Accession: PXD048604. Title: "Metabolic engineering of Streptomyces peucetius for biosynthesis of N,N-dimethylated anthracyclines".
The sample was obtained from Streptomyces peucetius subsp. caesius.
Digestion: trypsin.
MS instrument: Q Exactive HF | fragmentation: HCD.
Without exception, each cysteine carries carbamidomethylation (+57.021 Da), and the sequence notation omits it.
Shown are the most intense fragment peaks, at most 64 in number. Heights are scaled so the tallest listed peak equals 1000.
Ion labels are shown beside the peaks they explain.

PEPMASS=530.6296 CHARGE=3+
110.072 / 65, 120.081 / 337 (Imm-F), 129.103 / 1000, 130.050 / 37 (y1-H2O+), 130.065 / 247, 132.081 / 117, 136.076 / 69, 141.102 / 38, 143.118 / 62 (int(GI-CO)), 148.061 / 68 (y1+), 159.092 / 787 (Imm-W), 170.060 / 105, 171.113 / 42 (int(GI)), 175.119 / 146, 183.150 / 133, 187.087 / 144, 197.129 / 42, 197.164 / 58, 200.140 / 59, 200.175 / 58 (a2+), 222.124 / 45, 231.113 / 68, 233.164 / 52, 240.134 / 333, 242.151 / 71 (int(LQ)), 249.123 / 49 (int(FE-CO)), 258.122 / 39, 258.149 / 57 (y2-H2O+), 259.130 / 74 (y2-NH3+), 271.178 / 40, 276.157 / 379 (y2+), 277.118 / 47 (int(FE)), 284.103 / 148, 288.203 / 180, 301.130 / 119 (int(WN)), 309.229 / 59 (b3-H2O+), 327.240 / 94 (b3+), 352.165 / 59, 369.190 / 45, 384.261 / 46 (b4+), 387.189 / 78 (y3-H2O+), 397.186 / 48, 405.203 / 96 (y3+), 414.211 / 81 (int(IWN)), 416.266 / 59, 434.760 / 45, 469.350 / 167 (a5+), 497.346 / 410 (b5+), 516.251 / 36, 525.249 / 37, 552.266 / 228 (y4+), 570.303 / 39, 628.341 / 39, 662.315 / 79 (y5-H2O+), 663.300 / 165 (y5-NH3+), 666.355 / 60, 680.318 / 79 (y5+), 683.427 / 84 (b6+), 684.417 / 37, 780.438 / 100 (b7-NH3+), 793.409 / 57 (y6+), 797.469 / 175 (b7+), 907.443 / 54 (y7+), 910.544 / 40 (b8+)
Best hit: KVVGIWNLQFEKE, 99%
Formula: C75H116N18O20
Calculated mass: 1588.8613 Da
Precursor error: +3.5 ppm
Matched intensity: 54%
Cleavages seen: 10 of 12
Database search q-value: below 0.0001
Measured neutral mass: 1588.867 Da